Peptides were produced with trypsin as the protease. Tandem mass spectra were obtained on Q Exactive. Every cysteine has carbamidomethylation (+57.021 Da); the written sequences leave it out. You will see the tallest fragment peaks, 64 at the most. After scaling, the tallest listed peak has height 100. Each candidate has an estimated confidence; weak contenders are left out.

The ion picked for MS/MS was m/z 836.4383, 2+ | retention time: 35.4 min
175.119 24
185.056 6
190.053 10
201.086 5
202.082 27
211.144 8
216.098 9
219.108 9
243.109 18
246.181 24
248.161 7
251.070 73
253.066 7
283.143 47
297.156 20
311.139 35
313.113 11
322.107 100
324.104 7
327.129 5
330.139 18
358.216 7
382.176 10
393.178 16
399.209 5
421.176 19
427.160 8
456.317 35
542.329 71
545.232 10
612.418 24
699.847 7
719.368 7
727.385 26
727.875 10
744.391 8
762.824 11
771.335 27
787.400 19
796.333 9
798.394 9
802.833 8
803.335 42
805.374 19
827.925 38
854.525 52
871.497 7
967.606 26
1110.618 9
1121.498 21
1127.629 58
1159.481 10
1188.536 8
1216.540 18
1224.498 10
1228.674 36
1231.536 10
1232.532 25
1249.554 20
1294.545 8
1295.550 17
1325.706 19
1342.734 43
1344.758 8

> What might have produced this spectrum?
SNQNTCINQRPLVK
Conf.: secure, 99%
Not ruled out: nothing close

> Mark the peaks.
185.056 (b2-NH3), 202.082 (b2), 246.181 (y2), 313.113 (b3-NH3), 330.139 (b3), 399.209 (int NQR), 427.160 (b4-NH3), 456.317 (y4), 545.232 (b5), 612.418 (y5), 727.385 (y12-NH3++), 827.925 (precursor-NH3++), 854.525 (y7), 967.606 (y8), 1110.618 (y9-NH3), 1127.629 (y9), 1216.540 (b10), 1228.674 (y10), 1325.706 (y11-NH3), 1342.734 (y11)

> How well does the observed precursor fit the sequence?
Taking 836.4334 as the calculated m/z, the error equals +5.9 ppm.

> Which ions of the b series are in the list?
b2, b3, b5 and b10.